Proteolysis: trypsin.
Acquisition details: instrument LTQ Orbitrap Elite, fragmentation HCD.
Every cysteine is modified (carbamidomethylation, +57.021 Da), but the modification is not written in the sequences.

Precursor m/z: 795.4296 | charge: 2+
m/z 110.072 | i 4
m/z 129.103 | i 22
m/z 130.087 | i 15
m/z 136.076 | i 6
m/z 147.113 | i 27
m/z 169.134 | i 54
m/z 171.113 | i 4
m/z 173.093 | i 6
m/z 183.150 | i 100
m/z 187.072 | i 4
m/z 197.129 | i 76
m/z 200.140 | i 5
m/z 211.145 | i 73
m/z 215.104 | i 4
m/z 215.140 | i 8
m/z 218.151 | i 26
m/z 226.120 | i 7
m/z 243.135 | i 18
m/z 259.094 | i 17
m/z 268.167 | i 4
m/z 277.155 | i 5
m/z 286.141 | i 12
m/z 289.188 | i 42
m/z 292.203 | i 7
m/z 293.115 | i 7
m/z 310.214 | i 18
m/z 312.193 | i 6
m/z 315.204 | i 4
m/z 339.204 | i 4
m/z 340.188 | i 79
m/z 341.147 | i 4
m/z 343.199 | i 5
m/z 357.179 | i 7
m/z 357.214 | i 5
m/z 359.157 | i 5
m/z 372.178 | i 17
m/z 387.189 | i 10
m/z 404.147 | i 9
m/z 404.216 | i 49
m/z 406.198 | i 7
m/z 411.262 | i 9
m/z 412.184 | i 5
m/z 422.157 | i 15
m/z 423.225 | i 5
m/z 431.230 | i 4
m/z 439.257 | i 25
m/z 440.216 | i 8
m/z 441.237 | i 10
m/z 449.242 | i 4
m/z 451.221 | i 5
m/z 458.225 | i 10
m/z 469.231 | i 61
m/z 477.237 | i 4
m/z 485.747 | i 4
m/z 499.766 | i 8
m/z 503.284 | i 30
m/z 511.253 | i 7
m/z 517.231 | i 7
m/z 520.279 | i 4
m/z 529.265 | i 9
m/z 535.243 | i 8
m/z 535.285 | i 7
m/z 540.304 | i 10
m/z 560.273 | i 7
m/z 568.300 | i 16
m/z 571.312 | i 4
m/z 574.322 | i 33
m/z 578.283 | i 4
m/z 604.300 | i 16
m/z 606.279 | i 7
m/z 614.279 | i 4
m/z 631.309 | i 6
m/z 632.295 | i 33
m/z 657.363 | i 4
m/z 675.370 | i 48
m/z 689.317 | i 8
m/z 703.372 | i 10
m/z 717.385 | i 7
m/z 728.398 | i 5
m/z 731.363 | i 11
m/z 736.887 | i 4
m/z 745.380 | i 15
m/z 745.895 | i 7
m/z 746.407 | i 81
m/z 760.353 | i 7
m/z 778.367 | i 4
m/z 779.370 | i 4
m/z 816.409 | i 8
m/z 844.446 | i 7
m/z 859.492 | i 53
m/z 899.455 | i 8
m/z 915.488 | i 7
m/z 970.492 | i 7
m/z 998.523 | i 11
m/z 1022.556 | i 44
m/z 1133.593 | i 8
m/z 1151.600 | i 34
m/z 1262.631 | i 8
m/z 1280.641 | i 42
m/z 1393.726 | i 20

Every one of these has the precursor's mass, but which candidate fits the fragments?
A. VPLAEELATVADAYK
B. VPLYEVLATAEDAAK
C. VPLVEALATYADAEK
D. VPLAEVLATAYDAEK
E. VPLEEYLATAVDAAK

Candidate E. Ion matches (b and y): 6 for A, 10 for B, 6 for C, 6 for D and 21 for E.

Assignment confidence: very high
Fragment matches: 129.103 is y1-H2O, 130.087 is y1-NH3, 136.076 is Y immonium, 147.113 is y1, 169.134 is a2, 171.113 is internal AV, 173.093 is internal AT, 183.150 is internal PL-CO, 187.072 is internal DA, 197.129 is b2, 200.140 is y2-H2O, 211.145 is internal PL, 215.104 is internal VD, 215.140 is internal LE-CO, 218.151 is y2, 243.135 is internal LE, 259.094 is internal EE, 277.155 is internal YL, 286.141 is internal AVD, 289.188 is y3, 292.203 is b3-H2O, 293.115 is internal EY, 310.214 is b3, 340.188 is internal PLE, 343.199 is internal ATAV, 357.179 is internal AVDA, 357.214 is internal LATA, 372.178 is internal LEE, 387.189 is y4-NH3, 404.147 is internal EEY-H2O, 404.216 is y4, 406.198 is internal EYL, 411.262 is a4, 422.157 is internal EEY, 439.257 is b4, 449.242 is internal YLAT, 469.231 is internal PLEE, 477.237 is internal EYLA, 503.284 is y5, 535.243 is internal LEEY, 540.304 is a5, 568.300 is b5, 574.322 is y6, 632.295 is internal PLEEY, 657.363 is y7-H2O, 675.370 is y7, 703.372 is a6, 728.398 is y8-H2O, 731.363 is b6, 736.887 is y14-H2O^2, 745.380 is internal PLEEYL, 745.895 is y14^2, 746.407 is y8, 844.446 is b7, 859.492 is y9, 915.488 is b8, 998.523 is b9-H2O, 1022.556 is y10, 1133.593 is y11-H2O, 1151.600 is y11, 1262.631 is y12-H2O, 1280.641 is y12, 1393.726 is y13